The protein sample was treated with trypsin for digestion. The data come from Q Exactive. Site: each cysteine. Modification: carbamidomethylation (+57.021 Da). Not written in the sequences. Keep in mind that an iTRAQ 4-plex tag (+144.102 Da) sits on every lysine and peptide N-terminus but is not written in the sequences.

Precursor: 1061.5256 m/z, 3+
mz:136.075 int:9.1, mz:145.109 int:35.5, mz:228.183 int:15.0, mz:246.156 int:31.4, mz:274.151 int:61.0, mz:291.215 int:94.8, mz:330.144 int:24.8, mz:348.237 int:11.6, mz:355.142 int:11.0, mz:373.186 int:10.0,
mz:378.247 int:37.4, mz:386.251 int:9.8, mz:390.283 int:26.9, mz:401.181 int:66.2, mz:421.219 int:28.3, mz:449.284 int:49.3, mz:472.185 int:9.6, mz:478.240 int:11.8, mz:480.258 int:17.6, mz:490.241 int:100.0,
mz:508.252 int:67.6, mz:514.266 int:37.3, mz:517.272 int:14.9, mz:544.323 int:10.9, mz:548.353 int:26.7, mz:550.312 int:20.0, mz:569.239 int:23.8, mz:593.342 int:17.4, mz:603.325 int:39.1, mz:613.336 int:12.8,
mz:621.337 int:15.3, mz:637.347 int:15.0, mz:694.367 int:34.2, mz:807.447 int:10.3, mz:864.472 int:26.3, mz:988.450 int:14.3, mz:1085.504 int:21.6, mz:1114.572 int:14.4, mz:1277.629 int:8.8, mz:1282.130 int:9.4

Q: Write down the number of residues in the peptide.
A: Its length is 24 residues.

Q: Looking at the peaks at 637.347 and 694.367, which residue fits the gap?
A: It works out to 57.020, which fits glycine (G) (residue mass 57.021).

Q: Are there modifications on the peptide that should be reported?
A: No, none to report.

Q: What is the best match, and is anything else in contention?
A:
1) EFSLPPCVDEKDVTYSYGLGSCVK (99%)

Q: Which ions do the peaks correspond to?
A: 136.075 immonium Y | 145.109 cleaved tag | 246.156 a1 | 274.151 b1 | 291.215 y1 | 355.142 internal PPC | 390.283 y2 | 421.219 b2 | 472.185 internal PCVD | 480.258 a3 | 490.241 b3-H2O | 508.252 b3 | 514.266 y8^2+ | 517.272 internal DEK | 550.312 y3 | 569.239 internal PPCVD | 593.342 a4 | 603.325 b4-H2O | 621.337 b4 | 637.347 y4 | 694.367 y5 | 807.447 y6 | 864.472 y7 | 1114.572 y9 | 1277.629 y10